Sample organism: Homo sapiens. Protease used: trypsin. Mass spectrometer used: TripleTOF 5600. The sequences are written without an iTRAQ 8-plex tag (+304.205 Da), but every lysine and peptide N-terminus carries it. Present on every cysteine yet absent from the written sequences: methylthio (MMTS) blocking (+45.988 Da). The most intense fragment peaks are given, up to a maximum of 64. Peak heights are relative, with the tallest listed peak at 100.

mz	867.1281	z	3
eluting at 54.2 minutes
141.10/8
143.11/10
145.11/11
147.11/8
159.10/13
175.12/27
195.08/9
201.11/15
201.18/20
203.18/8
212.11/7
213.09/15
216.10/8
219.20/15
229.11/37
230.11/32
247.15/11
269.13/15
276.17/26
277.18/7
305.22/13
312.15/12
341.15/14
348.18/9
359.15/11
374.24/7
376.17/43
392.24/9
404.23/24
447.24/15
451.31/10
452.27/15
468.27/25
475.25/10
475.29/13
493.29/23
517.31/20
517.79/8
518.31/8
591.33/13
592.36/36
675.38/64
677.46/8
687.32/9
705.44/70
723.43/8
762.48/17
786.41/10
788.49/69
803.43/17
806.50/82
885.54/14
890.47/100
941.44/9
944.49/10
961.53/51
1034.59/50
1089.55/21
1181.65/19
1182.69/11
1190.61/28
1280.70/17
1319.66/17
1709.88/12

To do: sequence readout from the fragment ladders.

The neutral mass calculated from the precursor m/z 867.1281 and charge 3+ is 2598.362 Da.

Series: y; read from: C-terminus; start: water plus a proton (19.018):
y1 175.12: +156.10 = R
y2 276.17: +101.05 = T
y3 404.23: +128.06 = Q
y4 517.31: +113.08 = L/I
y6 675.38: +158.07 = a gap, perhaps A + S, or G + T
y7 803.43: +128.05 = Q
y8 890.47: +87.04 = S
y10 1089.55: +199.08 = a gap, perhaps A + Q
y11 1190.61: +101.06 = T
y12 1319.66: +129.05 = E
End of the y ladder to MH+: 1279.71 = a gap, not read here

b series (read from the N-terminus; start 1.007, a proton):
b1 392.24: +391.23 = S with the terminal +304.21
b2 493.29: +101.05 = T
b3 592.36: +99.07 = V
b4 705.44: +113.08 = L/I
b5 806.50: +101.06 = T
b7 1034.59: +228.09 = a gap, perhaps M + P, or N + N
b8 1181.65: +147.06 = F

Given the precursor mass, the b ion at 1181.65 and the y ion at 1319.66 break bonds that are 99.07 apart: V

From these steps alone: STVLT<228.09>FVET<199.08>SQ<158.07>LQTR. Read L as L or I.

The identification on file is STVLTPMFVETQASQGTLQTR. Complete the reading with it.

Gap 228.09 -> PM (228.093)
Gap 199.08 -> QA (199.096)
Gap 158.07 -> GT (158.069)
Calculated mass 2598.363 Da; observed 2598.362 Da.

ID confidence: 99%
Peak labels: y1+ 175.12, y2+ 276.17, y3+ 404.23, y4+ 517.31, y6+ 675.38, y7+ 803.43, y8+ 890.47, y10+ 1089.55, y11+ 1190.61, y12+ 1319.66, b1+ 392.24, b2+ 493.29, b3+ 592.36, b4+ 705.44, b5+ 806.50, b7+ 1034.59, b8+ 1181.65, b13+ 1709.88, y7-NH3+ 786.41, y9-NH3+ 944.49, b2-H2O+ 475.29, b5-H2O+ 788.49, b6-H2O+ 885.54, internal-SQ 216.10, internal-TQ 230.11, internal-ETQ 359.15